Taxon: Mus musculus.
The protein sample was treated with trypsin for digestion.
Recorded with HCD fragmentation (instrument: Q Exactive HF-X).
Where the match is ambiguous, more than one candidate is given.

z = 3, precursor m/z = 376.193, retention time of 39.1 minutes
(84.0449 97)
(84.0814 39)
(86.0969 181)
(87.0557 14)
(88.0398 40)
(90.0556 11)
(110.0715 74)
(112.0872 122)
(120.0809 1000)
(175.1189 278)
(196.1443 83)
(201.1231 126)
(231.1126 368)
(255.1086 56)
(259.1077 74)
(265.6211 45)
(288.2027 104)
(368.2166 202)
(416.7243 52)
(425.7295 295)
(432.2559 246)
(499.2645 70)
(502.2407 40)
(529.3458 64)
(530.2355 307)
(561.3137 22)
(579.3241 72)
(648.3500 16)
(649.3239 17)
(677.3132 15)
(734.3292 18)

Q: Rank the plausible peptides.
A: EFDRFGSIR
Conf.: confident

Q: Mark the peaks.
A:
84.0449  immonium E-H2O
86.0969  immonium L/I
88.0398  immonium D
112.0872  immonium R-NH3
120.0809  immonium F
175.1189  y1
201.1231  internal SI
259.1077  b2-H2O
265.6211  b4-H2O++
288.2027  y2
368.2166  y6++
416.7243  y7-H2O++
425.7295  y7++
432.2559  y4
499.2645  y8++
530.2355  b4-H2O
561.3137  y5-H2O
579.3241  y5
734.3292  b6-H2O

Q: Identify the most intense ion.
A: The m/z 120.0809 peak is immonium F, meaning the immonium ion of phenylalanine.

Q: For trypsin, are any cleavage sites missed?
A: After R4; 1 in total.

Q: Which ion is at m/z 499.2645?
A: Identity of m/z 499.2645: y8++ - the last 8 residues (FDRFGSIR), charge 2+.

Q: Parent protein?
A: Putative RNA-binding protein 15B (Rbm15b, Q6PHZ5), residues 433 to 441.